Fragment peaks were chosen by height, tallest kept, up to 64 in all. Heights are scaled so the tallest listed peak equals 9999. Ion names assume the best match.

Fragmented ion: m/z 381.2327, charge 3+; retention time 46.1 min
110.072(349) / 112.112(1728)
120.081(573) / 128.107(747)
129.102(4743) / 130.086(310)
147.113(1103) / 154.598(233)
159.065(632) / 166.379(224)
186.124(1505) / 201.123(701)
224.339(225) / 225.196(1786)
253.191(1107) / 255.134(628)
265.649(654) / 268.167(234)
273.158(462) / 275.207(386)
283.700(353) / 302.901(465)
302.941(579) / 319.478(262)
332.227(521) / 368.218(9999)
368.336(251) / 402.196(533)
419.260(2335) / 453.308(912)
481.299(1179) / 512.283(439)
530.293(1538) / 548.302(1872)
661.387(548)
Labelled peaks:
147.11: y1 +K
275.21: y2 +K
332.23: y3 +G
419.26: y4 +S
548.30: y5 +E
661.39: y6 +I
253.19: b2 +[Delta:H(2)C(2)]-IL
368.22: b3 +D
481.30: b4 +L
129.10: y1-H2O
130.09: y1-NH3
530.29: y5-H2O
265.65: y5-H2O++
112.11: a1
225.20: a2
453.31: a4
186.12: int. GK
273.16: int. SGK
402.20: int. ESGK
Peptide candidates:
1) [Delta:H(2)C(2)]-ILDLIESGKK, 90%
Modifications: an acetaldehyde adduct on the N-terminus
Theoretical neutral mass: 1140.6754 Da
Intensity explained: 83%
Cleavages seen: 8 of 9
From protein: Aldehyde dehydrogenase 1A1 (ALDH1A1, P00352)
Protein positions: 354-363
Species: Homo sapiens
Observed mass: 1140.676 Da

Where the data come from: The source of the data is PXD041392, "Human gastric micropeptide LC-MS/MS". Species sampled: Homo sapiens. Digestion was done with trypsin. Run on Orbitrap Fusion Lumos, fragmented with HCD.